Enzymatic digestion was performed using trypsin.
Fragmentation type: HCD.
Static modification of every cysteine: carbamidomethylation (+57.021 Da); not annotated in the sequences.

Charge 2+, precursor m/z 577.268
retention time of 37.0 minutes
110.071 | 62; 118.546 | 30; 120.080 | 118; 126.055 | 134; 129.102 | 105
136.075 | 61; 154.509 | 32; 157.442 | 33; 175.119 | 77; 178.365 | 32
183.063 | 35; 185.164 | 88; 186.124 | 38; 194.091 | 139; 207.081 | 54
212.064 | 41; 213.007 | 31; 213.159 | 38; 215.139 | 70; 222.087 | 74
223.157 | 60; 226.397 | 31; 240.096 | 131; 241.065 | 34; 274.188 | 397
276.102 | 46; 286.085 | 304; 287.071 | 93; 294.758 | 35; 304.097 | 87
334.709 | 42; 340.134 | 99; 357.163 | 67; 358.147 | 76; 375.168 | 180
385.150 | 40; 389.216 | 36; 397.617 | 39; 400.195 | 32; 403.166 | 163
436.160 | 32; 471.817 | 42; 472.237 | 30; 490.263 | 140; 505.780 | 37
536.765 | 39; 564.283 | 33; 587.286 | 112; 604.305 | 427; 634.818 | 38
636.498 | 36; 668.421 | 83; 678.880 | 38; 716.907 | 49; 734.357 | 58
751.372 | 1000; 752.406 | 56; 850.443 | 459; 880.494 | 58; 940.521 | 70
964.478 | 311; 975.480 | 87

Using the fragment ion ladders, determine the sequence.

The neutral mass calculated from the precursor m/z 577.268 and charge 2+ is 1152.521 Da.

y series, C-terminal end first, starting from the mass of water plus a proton (19.018):
y1 175.119: +156.101 = R
y2 274.188: +99.069 = V
y3 389.216: +115.028 = D
y4 490.263: +101.047 = T
y5 604.305: +114.042 = N
y6 751.372: +147.067 = F
y7 850.443: +99.071 = V
y8 964.478: +114.035 = N
Beyond the last y ion, up to the whole peptide (MH+): 189.05 = M(+15.99) with the terminal +42.01

b series | from N-terminus | start H+ (1.007):
b ion 304.097: +303.090 = an unresolved gap
b ion 403.166: +99.069 = V

Calculated mass 1152.523 Da; matched peptide [+42.0106]-M[+15.9949]NVFNTDVR.

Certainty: 0.99
Ion assignments:
- imm(F), 120.080
- y1, 175.119
- b2-64, 240.096
- y2, 274.188
- a2, 276.102
- b2-18, 286.085
- b2-17, 287.071
- b2, 304.097
- a3, 375.168
- b3-18, 385.150
- y3, 389.216
- b3, 403.166
- y4, 490.263
- y5-17, 587.286
- y5, 604.305
- y6-17, 734.357
- y6, 751.372
- y7, 850.443
- y8, 964.478